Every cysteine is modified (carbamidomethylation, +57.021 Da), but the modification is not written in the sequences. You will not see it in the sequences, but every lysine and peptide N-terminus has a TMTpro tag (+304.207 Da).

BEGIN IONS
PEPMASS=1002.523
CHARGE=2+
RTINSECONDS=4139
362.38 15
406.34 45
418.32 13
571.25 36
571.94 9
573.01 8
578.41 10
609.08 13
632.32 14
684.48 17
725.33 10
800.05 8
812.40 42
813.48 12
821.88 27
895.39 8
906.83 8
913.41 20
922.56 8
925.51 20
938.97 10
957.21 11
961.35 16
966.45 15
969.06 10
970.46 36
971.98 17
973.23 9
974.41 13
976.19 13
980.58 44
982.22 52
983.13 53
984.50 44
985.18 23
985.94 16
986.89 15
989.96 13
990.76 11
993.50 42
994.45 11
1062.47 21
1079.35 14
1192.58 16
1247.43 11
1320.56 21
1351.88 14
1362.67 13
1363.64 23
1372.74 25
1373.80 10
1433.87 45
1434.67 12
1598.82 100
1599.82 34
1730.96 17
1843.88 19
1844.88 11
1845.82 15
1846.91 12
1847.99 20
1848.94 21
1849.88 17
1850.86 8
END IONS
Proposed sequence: TPEGCTEIQLPAEVR (99%)
Molecular formula: C79[13C]7H143N21[15N]2O29S | Explained intensity: 41% | Bonds covered: 8 of 14 | Taxon: Homo sapiens | Order not shown by the fragments: P2-E3, G4-C5, T6-E7, P11-E13, V14-R15
Peak assignments:
- b1, 406.34
- y5, 571.25
- y10²⁺, 578.41
- b3, 632.32
- y6, 684.48
- y14²⁺, 800.05
- y7, 812.40
- y7 iso1, 813.48
- a6, 922.56
- y8, 925.51
- parent-H2O²⁺, 993.50
- b7, 1079.35
- b8, 1192.58
- b9, 1320.56
- y12, 1372.74
- y12 iso1, 1373.80
- b10, 1433.87
- y14, 1598.82
- y14 iso1, 1599.82
- b13, 1730.96

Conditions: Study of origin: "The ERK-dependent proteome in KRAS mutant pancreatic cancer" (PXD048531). Sample source (organism): Homo sapiens. The sample: material: cultured cells; health: pancreatic ductal adenocarcinoma (KRAS mutant); extract: total peptides (global proteome); multiplexed conditions: SCH772984 1 uM vs vehicle (DMSO), 1 h and 24 h; fraction: 8. The protein sample was treated with trypsin for digestion. For these measurements the instrument was Orbitrap Fusion Lumos and fragmentation was done by CID. MS2 resolution: low (0.5 m/z tolerance).